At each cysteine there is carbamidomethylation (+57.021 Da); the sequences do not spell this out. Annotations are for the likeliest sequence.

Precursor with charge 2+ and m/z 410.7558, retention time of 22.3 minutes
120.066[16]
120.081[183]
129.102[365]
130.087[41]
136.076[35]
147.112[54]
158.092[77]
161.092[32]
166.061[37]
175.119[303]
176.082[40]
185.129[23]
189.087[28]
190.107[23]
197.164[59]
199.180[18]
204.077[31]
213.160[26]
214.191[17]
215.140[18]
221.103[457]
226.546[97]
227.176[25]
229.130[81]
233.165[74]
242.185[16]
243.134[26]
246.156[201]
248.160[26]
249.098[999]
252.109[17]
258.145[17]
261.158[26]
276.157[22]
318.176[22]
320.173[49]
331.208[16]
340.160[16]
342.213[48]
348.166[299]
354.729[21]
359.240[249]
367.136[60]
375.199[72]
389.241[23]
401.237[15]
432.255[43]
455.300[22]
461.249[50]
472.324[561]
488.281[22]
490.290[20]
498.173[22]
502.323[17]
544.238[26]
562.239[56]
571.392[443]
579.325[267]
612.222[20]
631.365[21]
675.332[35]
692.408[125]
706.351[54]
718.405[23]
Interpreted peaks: 175.12 [y1 +R]; 331.21 [y3 +GV]; 432.26 [y4 +T]; 579.33 [y5 +F]; 692.41 [y6 +I]; 242.19 [b2 +KI]; 158.09 [y1-17]; 214.19 [a2]; 120.08 [Imm-F]
Peptide candidates:
1. KIFTGVR (confidence 98%)
PTMs: none | Chemical formula: C38H65N11O9 | Mass error: +0.5 ppm | From protein: Glycosyltransferase (Ferpe_0107, H9U9S6) | Location: 175-181 | Residues whose order the peaks leave open: G5-V6

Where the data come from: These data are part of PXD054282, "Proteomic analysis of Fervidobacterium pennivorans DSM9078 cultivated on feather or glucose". The sample comes from Fervidobacterium pennivorans DSM 9078. Sample conditions: strain: DSM 9078; genome: CP003260. Peptides were produced with trypsin as the protease. Spectra from Orbitrap Exploris 480.